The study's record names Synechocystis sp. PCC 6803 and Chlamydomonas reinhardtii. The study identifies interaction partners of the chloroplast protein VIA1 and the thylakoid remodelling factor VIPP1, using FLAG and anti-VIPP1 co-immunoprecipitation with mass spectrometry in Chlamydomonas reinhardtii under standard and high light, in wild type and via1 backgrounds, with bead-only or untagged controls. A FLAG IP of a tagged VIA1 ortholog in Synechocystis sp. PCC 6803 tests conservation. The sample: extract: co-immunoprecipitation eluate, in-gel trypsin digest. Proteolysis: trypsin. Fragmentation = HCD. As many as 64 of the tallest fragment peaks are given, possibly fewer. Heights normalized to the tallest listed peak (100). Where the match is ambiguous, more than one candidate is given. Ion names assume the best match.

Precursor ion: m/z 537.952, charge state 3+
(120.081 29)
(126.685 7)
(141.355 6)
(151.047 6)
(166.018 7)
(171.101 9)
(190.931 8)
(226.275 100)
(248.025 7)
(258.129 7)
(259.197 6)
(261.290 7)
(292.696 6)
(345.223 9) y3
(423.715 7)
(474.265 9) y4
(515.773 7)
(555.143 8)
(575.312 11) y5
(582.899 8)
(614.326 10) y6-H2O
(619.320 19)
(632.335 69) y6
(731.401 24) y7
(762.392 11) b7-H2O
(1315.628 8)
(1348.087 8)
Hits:
1. VNHTLNTTVGTELGR 90%
Calculated mass: 1610.8376 Da
Intensity explained: 35%
Cleavages seen: 5 of 14
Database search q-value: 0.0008
Protein match: DNA-directed RNA polymerase subunit beta'' (rpoC2, Q7PCJ6)
Stretches of unproven order: V1-T8, L13-R15